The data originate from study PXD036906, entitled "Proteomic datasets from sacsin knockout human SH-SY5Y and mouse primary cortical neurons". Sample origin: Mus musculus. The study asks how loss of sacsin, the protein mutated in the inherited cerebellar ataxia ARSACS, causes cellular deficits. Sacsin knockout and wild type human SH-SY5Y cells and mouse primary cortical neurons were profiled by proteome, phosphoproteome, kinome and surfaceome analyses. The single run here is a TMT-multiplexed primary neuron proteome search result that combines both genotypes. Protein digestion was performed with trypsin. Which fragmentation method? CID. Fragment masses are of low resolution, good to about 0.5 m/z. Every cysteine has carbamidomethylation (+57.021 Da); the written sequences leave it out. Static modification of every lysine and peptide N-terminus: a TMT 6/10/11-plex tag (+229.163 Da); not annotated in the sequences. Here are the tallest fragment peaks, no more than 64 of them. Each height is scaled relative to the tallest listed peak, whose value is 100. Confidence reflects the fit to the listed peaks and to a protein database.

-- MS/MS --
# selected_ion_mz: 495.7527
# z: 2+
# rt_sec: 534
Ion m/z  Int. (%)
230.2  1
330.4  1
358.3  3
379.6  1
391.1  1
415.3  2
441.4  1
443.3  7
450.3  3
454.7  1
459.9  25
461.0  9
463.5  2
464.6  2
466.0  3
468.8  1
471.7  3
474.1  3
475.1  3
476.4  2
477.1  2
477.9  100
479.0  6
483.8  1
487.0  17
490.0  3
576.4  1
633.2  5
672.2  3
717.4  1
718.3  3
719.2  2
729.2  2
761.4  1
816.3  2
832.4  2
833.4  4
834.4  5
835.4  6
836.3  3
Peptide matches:
  QGPCGSR | 99%
Monoisotopic mass: 989.4916 Da | Precursor mass error: -0.7 ppm | Bond coverage: 4 of 6 | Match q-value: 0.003 | From protein: Agrin (Agrn, A2ASQ1) | Protein positions: 134-140 | Species: Mus musculus | Measured neutral mass: 989.491 Da
Peak annotations: 358.3 b1, 415.3 b2, 487.0 prec-H2O++, 633.2 y6, 672.2 b4, 816.3 b6